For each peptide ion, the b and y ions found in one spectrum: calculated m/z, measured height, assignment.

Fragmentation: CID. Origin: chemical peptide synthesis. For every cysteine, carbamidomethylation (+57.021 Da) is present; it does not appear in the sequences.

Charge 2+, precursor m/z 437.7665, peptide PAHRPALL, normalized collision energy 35
mz:777.473 int:93 (y7)
mz:743.431 int:301 (b7)
mz:706.436 int:340 (y6)
mz:630.347 int:75 (b6)
mz:569.377 int:190 (y5)
mz:559.310 int:361 (b5)
mz:462.257 int:234 (b4)
mz:413.276 int:165 (y4)
mz:389.240 int:239 (y7++)
mz:372.219 int:825 (b7++)
mz:353.722 int:999 (y6++)
mz:316.223 int:930 (y3)
mz:306.156 int:46 (b3)
mz:285.192 int:1 (y5++)
mz:280.159 int:12 (b5++)
mz:245.186 int:47 (y2)
mz:231.632 int:10 (b4++)
mz:169.097 int:77 (b2)
mz:132.102 int:70 (y1)

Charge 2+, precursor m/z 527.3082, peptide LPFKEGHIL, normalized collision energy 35
mz:940.525 int:42 (y8)
mz:922.515 int:10 (b8)
mz:843.472 int:146 (y7)
mz:809.430 int:128 (b7)
mz:696.404 int:92 (y6)
mz:672.372 int:8 (b6)
mz:615.350 int:16 (b5)
mz:568.309 int:38 (y5)
mz:486.307 int:22 (b4)
mz:470.766 int:999 (y8++)
mz:461.761 int:789 (b8++)
mz:439.266 int:56 (y4)
mz:422.240 int:74 (y7++)
mz:405.219 int:327 (b7++)
mz:382.245 int:14 (y3)
mz:358.213 int:22 (b3)
mz:348.706 int:28 (y6++)
mz:308.179 int:8 (b5++)
mz:245.186 int:63 (y2)
mz:220.137 int:1 (y4++)
mz:211.144 int:42 (b2)

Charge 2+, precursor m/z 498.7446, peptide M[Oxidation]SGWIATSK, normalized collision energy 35
mz:850.376 int:140 (b8)
mz:849.446 int:244 (y8)
mz:763.344 int:374 (b7)
mz:762.414 int:999 (y7)
mz:705.393 int:406 (y6)
mz:662.297 int:178 (b6)
mz:591.260 int:244 (b5)
mz:519.314 int:829 (y5)
mz:478.175 int:395 (b4)
mz:425.227 int:49 (y8++)
mz:406.230 int:855 (y4)
mz:381.711 int:30 (y7++)
mz:353.200 int:20 (y6++)
mz:335.193 int:338 (y3)
mz:292.096 int:120 (b3)
mz:260.160 int:12 (y5++)
mz:235.075 int:414 (b2)
mz:234.145 int:242 (y2)
mz:147.113 int:47 (y1)

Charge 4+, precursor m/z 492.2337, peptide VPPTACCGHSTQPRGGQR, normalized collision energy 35
mz:885.400 int:1 (y16++)
mz:843.349 int:1 (b8)
mz:836.873 int:1 (y15++)
mz:798.433 int:1 (y7)
mz:786.349 int:3 (y14++)
mz:786.327 int:3 (b7)
mz:670.815 int:1 (y12++)
mz:626.297 int:1 (b6)
mz:622.953 int:39 (y17+++)
mz:590.800 int:999 (y11++)
mz:584.747 int:30 (b11++)
mz:573.322 int:1 (y5)
mz:562.289 int:8 (y10++)
mz:558.251 int:12 (y15+++)
mz:555.252 int:1 (b16+++)
mz:536.245 int:1 (b15+++)
mz:534.224 int:1 (b10++)
mz:524.569 int:9 (y14+++)
mz:517.238 int:1 (b14+++)
mz:500.890 int:2 (y13+++)
mz:493.760 int:1 (y9++)
mz:466.266 int:4 (b5)
mz:450.244 int:2 (y8++)
mz:447.546 int:1 (y12+++)
mz:417.220 int:1 (y4)
mz:395.229 int:2 (b4)
mz:375.195 int:1 (y10+++)
mz:360.199 int:1 (y3)
mz:335.691 int:1 (y6++)
mz:294.181 int:1 (b3)
mz:287.164 int:1 (y5++)
mz:224.130 int:1 (y6+++)
mz:209.114 int:1 (y4++)
mz:197.128 int:35 (b2)
mz:175.119 int:1 (y1)

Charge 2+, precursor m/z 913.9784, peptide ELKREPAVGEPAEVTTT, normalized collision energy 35
mz:1606.844 int:5 (b15)
mz:1584.823 int:7 (y15)
mz:1505.796 int:60 (b14)
mz:1456.728 int:70 (y14)
mz:1406.727 int:70 (b13)
mz:1300.627 int:33 (y13)
mz:1277.685 int:66 (b12)
mz:1206.648 int:33 (b11)
mz:1171.584 int:171 (y12)
mz:1109.595 int:999 (b10)
mz:1074.531 int:21 (y11)
mz:1003.494 int:58 (y10)
mz:980.552 int:118 (b9)
mz:923.531 int:307 (b8)
mz:854.449 int:495 (b16++)
mz:849.457 int:181 (y16++)
mz:847.404 int:45 (y8)
mz:824.462 int:161 (b7)
mz:803.925 int:261 (b15++)
mz:792.915 int:121 (y15++)
mz:753.425 int:503 (b6)
mz:753.402 int:503 (b14++)
mz:718.362 int:511 (y7)
mz:703.867 int:210 (b13++)
mz:656.373 int:207 (b5)
mz:639.346 int:61 (b12++)
mz:621.309 int:17 (y6)
mz:555.301 int:29 (b10++)
mz:550.272 int:13 (y5)
mz:527.330 int:53 (b4)
mz:490.780 int:7 (b9++)
mz:462.269 int:15 (b8++)
mz:421.229 int:14 (y4)
mz:371.229 int:5 (b3)
mz:322.161 int:7 (y3)

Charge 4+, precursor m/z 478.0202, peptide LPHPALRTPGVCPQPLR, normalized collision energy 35
mz:1139.668 int:1 (b11)
mz:1040.600 int:1 (b10)
mz:983.578 int:1 (b9)
mz:898.491 int:1 (y16++)
mz:886.526 int:1 (b8)
mz:869.466 int:2 (y7)
mz:811.435 int:1 (b15++)
mz:781.435 int:1 (y14++)
mz:770.398 int:3 (y6)
mz:762.909 int:32 (b14++)
mz:698.880 int:13 (b13++)
mz:697.390 int:2 (y12++)
mz:650.353 int:999 (b12++)
mz:640.848 int:1 (y11++)
mz:629.377 int:3 (b6)
mz:610.367 int:412 (y5)
mz:599.330 int:10 (y16+++)
mz:578.987 int:66 (b16+++)
mz:570.338 int:284 (b11++)
mz:566.979 int:22 (y15+++)
mz:521.293 int:17 (y14+++)
mz:520.804 int:39 (b10++)
mz:516.293 int:4 (b5)
mz:513.314 int:17 (y4)
mz:512.274 int:5 (y9++)
mz:492.293 int:2 (b9++)
mz:466.255 int:43 (b13+++)
mz:465.263 int:47 (y12+++)
mz:445.256 int:6 (b4)
mz:433.905 int:653 (b12+++)
mz:393.243 int:5 (b7++)
mz:385.256 int:676 (y3)
mz:380.561 int:12 (b11+++)
mz:348.203 int:7 (b3)
mz:347.538 int:9 (b10+++)
mz:315.192 int:2 (b6++)
mz:305.687 int:556 (y5++)
mz:296.180 int:1 (b8+++)
mz:288.203 int:8 (y2)
mz:262.498 int:2 (b7+++)
mz:257.161 int:1 (y4++)
mz:223.132 int:1 (b4++)
mz:211.144 int:8 (b2)
mz:193.132 int:17 (y3++)
mz:175.119 int:8 (y1)
mz:144.605 int:1 (y2++)

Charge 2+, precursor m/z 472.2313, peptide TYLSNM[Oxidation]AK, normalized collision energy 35
mz:842.408 int:6 (y7)
mz:797.350 int:18 (b7)
mz:726.313 int:8 (b6)
mz:679.344 int:999 (y6)
mz:579.277 int:3 (b5)
mz:566.260 int:301 (y5)
mz:479.228 int:29 (y4)
mz:465.234 int:14 (b4)
mz:421.707 int:35 (y7++)
mz:378.202 int:109 (b3)
mz:365.185 int:13 (y3)
mz:340.176 int:21 (y6++)
mz:265.118 int:403 (b2)
mz:240.118 int:5 (y4++)
mz:218.150 int:8 (y2)
mz:147.113 int:12 (y1)

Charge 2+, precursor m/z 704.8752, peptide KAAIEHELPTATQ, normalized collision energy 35
mz:1280.648 int:51 (y12)
mz:1262.674 int:177 (b12)
mz:1209.611 int:27 (y11)
mz:1161.626 int:301 (b11)
mz:1138.574 int:19 (y10)
mz:1090.589 int:115 (b10)
mz:1025.490 int:58 (y9)
mz:989.541 int:44 (b9)
mz:896.447 int:111 (y8)
mz:892.489 int:999 (b8)
mz:779.405 int:175 (b7)
mz:759.388 int:28 (y7)
mz:650.362 int:226 (b6)
mz:631.841 int:755 (b12++)
mz:630.346 int:153 (y6)
mz:605.309 int:20 (y11++)
mz:581.317 int:215 (b11++)
mz:569.791 int:8 (y10++)
mz:545.798 int:47 (b10++)
mz:517.262 int:691 (y5)
mz:513.303 int:67 (b5)
mz:513.249 int:67 (y9++)
mz:495.274 int:30 (b9++)
mz:446.748 int:9 (b8++)
mz:420.209 int:18 (y4)
mz:390.206 int:15 (b7++)
mz:384.261 int:42 (b4)
mz:319.161 int:26 (y3)
mz:271.176 int:6 (b3)
mz:248.124 int:106 (y2)
mz:200.139 int:4 (b2)